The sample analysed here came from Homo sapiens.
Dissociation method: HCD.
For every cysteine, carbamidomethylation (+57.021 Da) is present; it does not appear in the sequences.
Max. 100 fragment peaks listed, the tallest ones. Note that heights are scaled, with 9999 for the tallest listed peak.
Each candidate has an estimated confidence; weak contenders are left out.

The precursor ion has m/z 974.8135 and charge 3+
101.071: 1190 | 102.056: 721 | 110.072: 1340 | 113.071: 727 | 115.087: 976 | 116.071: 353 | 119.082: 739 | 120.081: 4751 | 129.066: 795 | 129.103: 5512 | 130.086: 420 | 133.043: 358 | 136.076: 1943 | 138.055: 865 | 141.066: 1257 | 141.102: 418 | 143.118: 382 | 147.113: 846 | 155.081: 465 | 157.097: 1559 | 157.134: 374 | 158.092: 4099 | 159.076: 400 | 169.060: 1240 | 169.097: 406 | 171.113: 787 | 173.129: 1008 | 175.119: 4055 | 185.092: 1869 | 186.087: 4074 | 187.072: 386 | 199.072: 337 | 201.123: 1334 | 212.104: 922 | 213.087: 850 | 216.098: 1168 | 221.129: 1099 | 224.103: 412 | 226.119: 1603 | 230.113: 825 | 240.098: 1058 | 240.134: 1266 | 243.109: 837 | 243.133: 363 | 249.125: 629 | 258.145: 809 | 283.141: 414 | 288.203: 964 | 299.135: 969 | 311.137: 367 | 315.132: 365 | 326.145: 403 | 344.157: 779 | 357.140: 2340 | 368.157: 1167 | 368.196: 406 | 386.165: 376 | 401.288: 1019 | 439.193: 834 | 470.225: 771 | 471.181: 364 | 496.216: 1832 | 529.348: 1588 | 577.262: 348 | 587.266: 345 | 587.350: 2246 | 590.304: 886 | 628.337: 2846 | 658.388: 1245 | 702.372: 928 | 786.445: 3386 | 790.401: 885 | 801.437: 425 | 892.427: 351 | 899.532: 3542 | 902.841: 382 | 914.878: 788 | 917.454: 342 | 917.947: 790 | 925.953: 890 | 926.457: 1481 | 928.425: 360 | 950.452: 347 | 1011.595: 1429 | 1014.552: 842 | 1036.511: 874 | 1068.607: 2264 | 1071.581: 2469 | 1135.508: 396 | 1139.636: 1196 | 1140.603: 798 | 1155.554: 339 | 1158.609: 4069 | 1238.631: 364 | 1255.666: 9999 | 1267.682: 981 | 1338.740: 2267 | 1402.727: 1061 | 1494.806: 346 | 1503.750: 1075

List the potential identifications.
NAGTNTDGFKEQGVTFPSGDIQEQLIR
Probability correct: 0.99

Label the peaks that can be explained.
Imm-Q	101.071
Imm-E	102.056
Imm-F	120.081
AG internal	129.066
GV-28 internal	129.103
GT-18 internal	141.066
GV internal	157.097
a2	158.092
GT internal	159.076
b2-17	169.060
VT-28 internal	173.129
y1	175.119
PS internal	185.092
b2	186.087
VT internal	201.123
AGT-18 internal	212.104
TN internal	216.098
TF-28 internal	221.129
AGT internal	230.113
KE-18 internal	240.134
b3	243.109
TF internal	249.125
KE internal	258.145
y2	288.203
EQG internal	315.132
b4-18	326.145
b4	344.157
PSGD internal	357.140
QEQ-18 internal	368.157
QEQ internal	386.165
y3	401.288
PSGDI internal	470.225
y4	529.348
y11^2+	628.337
y5	658.388
y6	786.445
y7	899.532
y8	1014.552
y9	1071.581
b11	1135.508
y10-18	1140.603
y10	1158.609
y11-17	1238.631
y11	1255.666
y12	1402.727

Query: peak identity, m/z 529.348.
The ion y4 accounts for m/z 529.348: the last 4 residues (QLIR), charge 1+.